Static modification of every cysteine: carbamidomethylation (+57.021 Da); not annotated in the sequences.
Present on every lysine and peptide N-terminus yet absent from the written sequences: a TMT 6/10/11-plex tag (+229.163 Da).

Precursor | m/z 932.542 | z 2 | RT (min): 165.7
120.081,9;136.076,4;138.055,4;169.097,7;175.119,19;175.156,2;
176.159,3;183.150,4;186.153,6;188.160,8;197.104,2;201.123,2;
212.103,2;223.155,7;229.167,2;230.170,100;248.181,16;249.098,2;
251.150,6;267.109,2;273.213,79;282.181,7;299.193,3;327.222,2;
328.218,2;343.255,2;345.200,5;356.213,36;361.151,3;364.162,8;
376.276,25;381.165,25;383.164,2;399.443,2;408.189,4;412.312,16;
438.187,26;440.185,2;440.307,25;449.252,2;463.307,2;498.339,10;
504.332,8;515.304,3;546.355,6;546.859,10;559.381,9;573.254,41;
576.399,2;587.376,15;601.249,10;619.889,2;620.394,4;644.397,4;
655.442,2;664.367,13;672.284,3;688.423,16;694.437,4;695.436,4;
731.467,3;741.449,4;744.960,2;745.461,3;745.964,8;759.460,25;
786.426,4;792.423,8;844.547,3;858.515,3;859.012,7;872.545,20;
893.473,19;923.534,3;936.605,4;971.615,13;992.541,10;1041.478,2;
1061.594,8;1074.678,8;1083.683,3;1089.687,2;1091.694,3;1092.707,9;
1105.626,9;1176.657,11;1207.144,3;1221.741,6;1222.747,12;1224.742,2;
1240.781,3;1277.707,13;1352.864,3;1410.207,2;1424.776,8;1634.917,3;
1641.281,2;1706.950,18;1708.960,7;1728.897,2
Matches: {"PLFTALVTQCQK": "99%"}
Modifications: only the fixed ones; Cleavages seen: 11 of 11; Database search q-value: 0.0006; Source protein: NAD(P)H-hydrate epimerase (NAXE, Q8NCW5); Location: 149-160; Observed mass: 1863.069 Da
Matched peaks:
230.170	cleaved tag
440.307	b2
376.276	y1
759.460	b5
872.545	b6
893.473	y5
412.312	a2
688.423	b4
587.376	b3
971.615	b7
1277.707	y9
664.367	y3
1176.657	y8
992.541	y6
120.081	immonium F
559.381	a3
1105.626	y7
792.423	y4
1424.776	y10
504.332	y2
741.449	b5-H2O
844.547	a6
731.467	a5
923.534	precursor-H2O 2+
327.222	b1

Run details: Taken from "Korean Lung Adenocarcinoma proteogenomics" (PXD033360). Sample source (organism): Homo sapiens. The sample: material: lung tissue; clinical group: never-smoker lung adenocarcinoma without EGFR or ALK alteration; extract: tryptic peptides, high-pH reversed-phase fraction, global proteome; fraction: 14. Digestion: trypsin. Fragmentation: HCD; instrument: Q Exactive.